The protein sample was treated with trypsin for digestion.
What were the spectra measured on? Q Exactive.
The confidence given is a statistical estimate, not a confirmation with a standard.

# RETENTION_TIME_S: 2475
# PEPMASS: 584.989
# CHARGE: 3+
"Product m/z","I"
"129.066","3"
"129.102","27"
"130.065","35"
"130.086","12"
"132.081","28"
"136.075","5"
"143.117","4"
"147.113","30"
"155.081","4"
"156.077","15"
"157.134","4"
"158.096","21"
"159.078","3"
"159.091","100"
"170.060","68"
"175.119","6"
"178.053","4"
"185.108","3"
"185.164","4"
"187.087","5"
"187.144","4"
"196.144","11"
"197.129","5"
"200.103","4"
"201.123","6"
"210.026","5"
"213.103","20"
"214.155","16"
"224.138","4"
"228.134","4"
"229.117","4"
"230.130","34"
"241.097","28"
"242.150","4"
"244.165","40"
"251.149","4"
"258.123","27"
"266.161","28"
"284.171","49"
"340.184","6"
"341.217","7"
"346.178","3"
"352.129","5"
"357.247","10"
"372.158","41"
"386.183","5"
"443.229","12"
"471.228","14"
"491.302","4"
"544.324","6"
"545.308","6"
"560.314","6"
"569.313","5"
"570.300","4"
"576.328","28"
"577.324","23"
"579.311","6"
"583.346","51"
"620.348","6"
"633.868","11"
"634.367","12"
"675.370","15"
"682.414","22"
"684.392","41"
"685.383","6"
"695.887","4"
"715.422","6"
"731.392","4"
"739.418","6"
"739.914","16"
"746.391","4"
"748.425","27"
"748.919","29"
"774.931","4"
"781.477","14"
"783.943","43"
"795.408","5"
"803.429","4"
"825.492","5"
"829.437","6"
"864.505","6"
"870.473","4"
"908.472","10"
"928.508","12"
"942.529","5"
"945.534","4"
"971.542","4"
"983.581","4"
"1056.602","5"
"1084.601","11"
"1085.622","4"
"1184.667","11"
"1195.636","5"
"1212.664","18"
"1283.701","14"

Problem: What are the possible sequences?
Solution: WAQTLGDRPIAFIHK - very high

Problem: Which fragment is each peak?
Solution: 159.091 is imm W; 284.171 is y2; 783.943 is y14(2+); 684.392 is y12(2+); 230.130 is a2; 147.113 is y1; 266.161 is y2-H2O; 129.102 is y1-H2O; 258.123 is b2; 748.425 is y13(2+); 577.324 is y10(2+); 739.914 is y13-NH3(2+); 130.086 is y1-NH3; 634.367 is y11(2+) 13C; 633.868 is y11(2+); 739.418 is y13-H2O(2+); 544.324 is y4; 579.311 is precursor-NH3(3+); 795.408 is b14-NH3(2+); 825.492 is y7; 386.183 is b3; 774.931 is y14-H2O(2+); 491.302 is y8(2+)

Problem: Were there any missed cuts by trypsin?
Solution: No missed cleavages.

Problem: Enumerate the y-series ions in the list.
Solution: y1, y2, y4, y7, y8, y10, y11, y12, y13 and y14.

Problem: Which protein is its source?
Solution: Ribose-phosphate pyrophosphokinase (prs, A0A9R0P699), residues 188 to 202.